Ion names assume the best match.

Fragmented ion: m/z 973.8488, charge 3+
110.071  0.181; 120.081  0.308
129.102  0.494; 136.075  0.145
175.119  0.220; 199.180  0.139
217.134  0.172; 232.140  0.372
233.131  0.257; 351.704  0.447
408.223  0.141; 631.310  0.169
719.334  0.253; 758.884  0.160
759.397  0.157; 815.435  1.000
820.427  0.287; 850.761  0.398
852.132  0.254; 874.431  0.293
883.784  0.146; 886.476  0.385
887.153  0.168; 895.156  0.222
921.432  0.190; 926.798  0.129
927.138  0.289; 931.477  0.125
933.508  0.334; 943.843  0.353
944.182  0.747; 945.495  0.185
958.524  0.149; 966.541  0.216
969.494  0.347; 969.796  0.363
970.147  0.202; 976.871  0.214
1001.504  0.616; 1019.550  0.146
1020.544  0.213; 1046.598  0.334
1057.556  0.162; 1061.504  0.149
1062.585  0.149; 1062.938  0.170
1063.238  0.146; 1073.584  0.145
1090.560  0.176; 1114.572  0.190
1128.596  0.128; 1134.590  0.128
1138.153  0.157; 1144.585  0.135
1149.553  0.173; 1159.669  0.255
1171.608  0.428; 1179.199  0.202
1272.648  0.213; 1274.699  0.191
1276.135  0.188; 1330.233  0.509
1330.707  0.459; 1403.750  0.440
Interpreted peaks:
- y1+ +R, 175.119
- y2+ +G, 232.140
- y8+, 815.435
- y8++, 408.223
- y9+ +A, 886.476
- y10+ +D, 1001.504
- y11+ +L, 1114.572
- y12+ +G, 1171.608
- y13+ +T, 1272.648
- y15++ +PF, 758.884
- b8+, 820.427
- b9+ +L, 933.508
- b10+ +L, 1046.598
- b11+ +L, 1159.669
- b12+ +D, 1274.699
- b13+ +E, 1403.750
- b22-NH3++, 1128.596
- PFTGLD internal, 631.310
- imm. H, 110.071
- imm. F, 120.081
Proposed peptides:
1. ALAQEAHVLLLDEPFTGLDAPASQSLGR (99%)
Modifications: none
Molecular formula: C129H207N35O42
Precursor error: +3.7 ppm
Share of listed intensity explained: 38%
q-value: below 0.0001
Precursor neutral mass: 2918.525 Da

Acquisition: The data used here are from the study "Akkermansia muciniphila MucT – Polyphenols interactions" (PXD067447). The biological material was derived from Akkermansia muciniphila ATCC BAA-835. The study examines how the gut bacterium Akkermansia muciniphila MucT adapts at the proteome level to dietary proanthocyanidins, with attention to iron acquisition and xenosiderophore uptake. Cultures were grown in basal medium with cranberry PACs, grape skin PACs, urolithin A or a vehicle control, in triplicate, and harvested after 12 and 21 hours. Sample details: strain: MucT (ATCC BAA-835); material: cells; medium: basal medium; treatment: vehicle control; time: 21 h. Peptides were generated by digestion with trypsin. Fragmentation was carried out by HCD, with Orbitrap Exploris 480 as the instrument.